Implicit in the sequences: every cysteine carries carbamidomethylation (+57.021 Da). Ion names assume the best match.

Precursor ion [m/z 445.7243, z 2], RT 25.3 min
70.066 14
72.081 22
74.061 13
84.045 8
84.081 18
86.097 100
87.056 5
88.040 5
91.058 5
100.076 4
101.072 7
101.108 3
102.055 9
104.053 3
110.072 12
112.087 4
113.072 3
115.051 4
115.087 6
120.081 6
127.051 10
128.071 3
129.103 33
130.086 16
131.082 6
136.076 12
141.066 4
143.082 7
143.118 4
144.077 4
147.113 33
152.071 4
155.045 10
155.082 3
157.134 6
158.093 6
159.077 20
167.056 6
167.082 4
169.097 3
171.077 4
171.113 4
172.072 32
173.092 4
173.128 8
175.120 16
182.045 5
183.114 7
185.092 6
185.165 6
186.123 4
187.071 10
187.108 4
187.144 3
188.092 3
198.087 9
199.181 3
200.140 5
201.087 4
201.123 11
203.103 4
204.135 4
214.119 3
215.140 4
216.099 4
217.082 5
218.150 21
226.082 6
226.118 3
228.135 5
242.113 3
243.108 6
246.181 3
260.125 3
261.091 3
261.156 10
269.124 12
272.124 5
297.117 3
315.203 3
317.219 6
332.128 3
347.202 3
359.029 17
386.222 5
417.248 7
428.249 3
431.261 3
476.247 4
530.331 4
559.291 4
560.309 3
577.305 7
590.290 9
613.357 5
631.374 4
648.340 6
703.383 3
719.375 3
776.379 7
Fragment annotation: 72.081 -> imm. V | 84.045 -> imm. E-18 | 84.081 -> imm. K-17 | 87.056 -> imm. N | 101.108 -> imm. K | 102.055 -> imm. E | 104.053 -> imm. M | 129.103 -> y1-18 | 130.086 -> y1-17 | 144.077 -> a2 | 147.113 -> y1 | 155.045 -> b2-17 | 172.072 -> b2 | 200.140 -> y2-18 | 201.123 -> y2-17 | 218.150 -> y2 | 226.082 -> b3-17 | 243.108 -> b3 | 272.124 -> internal AAE | 297.117 -> b4-17 | 317.219 -> y3 | 332.128 -> internal AEM | 559.291 -> y5-18 | 577.305 -> y5 | 648.340 -> y6 | 719.375 -> y7
Putative IDs:
- GNAAEMVAK - confident
Chemical formula: C36H63N11O13S
Monoisotopic mass: 889.4328 Da
Precursor error: +1.5 ppm
Intensity explained: 35%
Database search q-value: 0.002
Protein match: Sec1 family domain-containing protein 1 (sly-1, Q20364)
Location: 209-217
Observed mass: 889.434 Da

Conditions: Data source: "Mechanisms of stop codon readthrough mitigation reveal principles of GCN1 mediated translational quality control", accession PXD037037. Species in the dataset: Caenorhabditis elegans and Homo sapiens. Proteolysis was carried out with trypsin. MS2 spectra: HCD, acquired on Q Exactive HF.